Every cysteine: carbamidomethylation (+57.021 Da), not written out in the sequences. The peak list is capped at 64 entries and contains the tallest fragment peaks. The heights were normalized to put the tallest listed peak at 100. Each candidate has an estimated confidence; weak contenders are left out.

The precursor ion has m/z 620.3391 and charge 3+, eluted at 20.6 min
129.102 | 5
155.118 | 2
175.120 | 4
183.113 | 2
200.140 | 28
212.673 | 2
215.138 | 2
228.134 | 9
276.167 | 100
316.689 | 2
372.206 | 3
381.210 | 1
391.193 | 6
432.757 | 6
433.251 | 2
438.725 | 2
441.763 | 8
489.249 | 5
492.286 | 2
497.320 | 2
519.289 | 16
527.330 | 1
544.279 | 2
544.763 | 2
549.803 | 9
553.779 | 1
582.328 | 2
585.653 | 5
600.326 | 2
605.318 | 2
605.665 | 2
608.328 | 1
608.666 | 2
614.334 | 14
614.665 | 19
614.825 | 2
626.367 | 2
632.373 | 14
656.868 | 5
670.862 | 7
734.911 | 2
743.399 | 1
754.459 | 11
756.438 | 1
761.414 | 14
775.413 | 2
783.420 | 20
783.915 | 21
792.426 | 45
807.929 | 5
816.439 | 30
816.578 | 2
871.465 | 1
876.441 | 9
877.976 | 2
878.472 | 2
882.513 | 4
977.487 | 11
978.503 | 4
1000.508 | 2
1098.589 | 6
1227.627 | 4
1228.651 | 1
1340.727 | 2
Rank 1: NILREKQTDEIKDTR, 99%
Elemental formula: C77H135N25O28
Theoretical neutral mass: 1857.9908 Da
Intensity explained: 90%
Backbone bonds with an ion: 13 of 14
Source protein: Alpha-S1-casein (CSN1S1, P47710)
Species: Homo sapiens
Residues whose order the peaks leave open: L3-R4
Peak annotations:
  175.120 y1
  200.140 a2
  228.134 b2
  276.167 y2
  316.689 y5++
  372.206 y6-H2O++
  381.210 y6++
  391.193 y3
  432.757 b7-H2O++
  433.251 b7-NH3++
  438.725 y7++
  441.763 b7++
  489.249 y8++
  492.286 b8++
  497.320 b4
  519.289 y4
  527.330 int(LREK)
  544.279 y9-H2O++
  544.763 y9-NH3++
  549.803 b9++
  582.328 y14+++
  605.318 b10-H2O++
  608.328 y10-H2O++
  614.334 precursor-H2O+++
  614.665 precursor-NH3+++
  626.367 b5
  632.373 y5
  670.862 b11++
  734.911 b12++
  743.399 y6-H2O
  754.459 b6
  761.414 y6
  783.420 b13-H2O++
  783.915 b13-NH3++
  792.426 b13++
  807.929 y13-NH3++
  816.439 y13++
  876.441 y7
  882.513 b7
  977.487 y8
  1098.589 b9
  1227.627 b10
  1340.727 b11

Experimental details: Species sampled: Homo sapiens. The sample: material: breast milk. Enzyme: trypsin. The spectra were recorded with HCD fragmentation.